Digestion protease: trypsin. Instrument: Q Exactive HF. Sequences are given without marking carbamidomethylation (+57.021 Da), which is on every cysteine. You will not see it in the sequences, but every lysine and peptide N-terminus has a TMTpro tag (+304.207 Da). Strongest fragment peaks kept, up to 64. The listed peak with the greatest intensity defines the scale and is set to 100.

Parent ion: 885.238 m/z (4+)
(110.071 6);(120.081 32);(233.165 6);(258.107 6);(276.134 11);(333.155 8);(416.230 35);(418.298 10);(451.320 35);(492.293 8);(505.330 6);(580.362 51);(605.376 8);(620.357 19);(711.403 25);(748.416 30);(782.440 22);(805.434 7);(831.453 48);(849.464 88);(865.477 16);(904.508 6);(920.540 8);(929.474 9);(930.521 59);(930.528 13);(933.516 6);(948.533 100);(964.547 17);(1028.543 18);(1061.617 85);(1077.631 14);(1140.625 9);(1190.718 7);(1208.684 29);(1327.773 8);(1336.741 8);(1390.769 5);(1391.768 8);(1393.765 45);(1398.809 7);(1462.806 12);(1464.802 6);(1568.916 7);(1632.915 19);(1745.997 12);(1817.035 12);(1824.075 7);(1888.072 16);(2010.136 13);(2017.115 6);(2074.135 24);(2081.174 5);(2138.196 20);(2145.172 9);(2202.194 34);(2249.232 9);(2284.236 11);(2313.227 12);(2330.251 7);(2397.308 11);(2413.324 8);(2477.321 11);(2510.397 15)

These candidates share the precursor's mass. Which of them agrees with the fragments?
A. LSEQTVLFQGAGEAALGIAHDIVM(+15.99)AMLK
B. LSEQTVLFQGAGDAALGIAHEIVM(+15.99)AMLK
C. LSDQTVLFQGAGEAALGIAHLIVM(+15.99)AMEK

It is C, LSDQTVLFQGAGEAALGIAHLIVM(+15.99)AMEK. How many b and y ions does each candidate match? 3 for A, 10 for B and 32 for C.

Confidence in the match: secure, 99%
Fragment matches: 110.071 [immonium H]; 120.081 [immonium F]; 258.107 [internal AGE]; 276.134 [internal FQ]; 333.155 [internal FQG]; 418.298 [b1]; 451.320 [y1]; 505.330 [b2]; 580.362 [y2]; 620.357 [b3]; 711.403 [y3]; 748.416 [b4]; 782.440 [y4]; 831.453 [b5-H2O]; 849.464 [b5]; 865.477 [y5-CH4SO]; 920.540 [a6]; 929.474 [y5]; 930.521 [b6-H2O]; 948.533 [b6]; 964.547 [y6-CH4SO]; 1028.543 [y6]; 1061.617 [b7]; 1077.631 [y7-CH4SO]; 1190.718 [y8-CH4SO]; 1208.684 [b8]; 1327.773 [y9-CH4SO]; 1336.741 [b9]; 1391.768 [y9]; 1393.765 [b10]; 1398.809 [y10-CH4SO]; 1462.806 [y10]; 1464.802 [b11]; 1568.916 [y12-CH4SO]; 1632.915 [y12]; 1745.997 [y13]; 1817.035 [y14]; 1824.075 [y15-CH4SO]; 1888.072 [y15]; 2010.136 [y17-CH4SO]; 2017.115 [y16]; 2074.135 [y17]; 2081.174 [y18-CH4SO]; 2138.196 [y19-CH4SO]; 2145.172 [y18]; 2202.194 [y19]; 2284.236 [b20]; 2313.227 [y20-NH3]; 2330.251 [y20]; 2397.308 [b21]; 2413.324 [y21-CH4SO]; 2477.321 [y21]; 2510.397 [b22]